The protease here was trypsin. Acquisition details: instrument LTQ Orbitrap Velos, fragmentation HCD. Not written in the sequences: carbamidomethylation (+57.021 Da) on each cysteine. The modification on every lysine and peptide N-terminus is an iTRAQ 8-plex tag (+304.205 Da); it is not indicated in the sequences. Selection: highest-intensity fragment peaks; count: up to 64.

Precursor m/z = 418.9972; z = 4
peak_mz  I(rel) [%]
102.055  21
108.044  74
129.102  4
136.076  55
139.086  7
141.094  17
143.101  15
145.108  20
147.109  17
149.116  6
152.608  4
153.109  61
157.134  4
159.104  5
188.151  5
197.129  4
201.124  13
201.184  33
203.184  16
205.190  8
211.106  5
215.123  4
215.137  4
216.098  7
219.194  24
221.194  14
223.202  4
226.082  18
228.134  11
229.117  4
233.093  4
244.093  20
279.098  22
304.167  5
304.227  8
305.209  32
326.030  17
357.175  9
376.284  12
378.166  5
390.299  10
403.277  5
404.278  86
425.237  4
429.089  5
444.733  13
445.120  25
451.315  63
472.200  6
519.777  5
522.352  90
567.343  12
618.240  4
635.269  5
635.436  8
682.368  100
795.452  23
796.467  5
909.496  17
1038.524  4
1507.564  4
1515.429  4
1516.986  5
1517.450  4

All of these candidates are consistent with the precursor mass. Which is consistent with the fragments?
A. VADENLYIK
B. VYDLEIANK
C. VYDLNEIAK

Answer C: VYDLNEIAK. Matches among the b and y ions: 2 for A, 5 for B and 8 for C.

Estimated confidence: high
Annotation:
y1	451.315
y2	522.352
y3	635.436
b1	404.278
b2	567.343
b3	682.368
b4	795.452
b5	909.496
a1	376.284
int(DL-CO)	201.124
int(NE-CO)	216.098
int(NE-H2O)	226.082
int(LN)	228.134
int(DL)	229.117
int(NE)	244.093
int(YD)	279.098
int(LNE)	357.175
int(DLNE)	472.200
Imm-E	102.055
Imm-Y	136.076
cleaved tag	305.209
b4 13C	796.467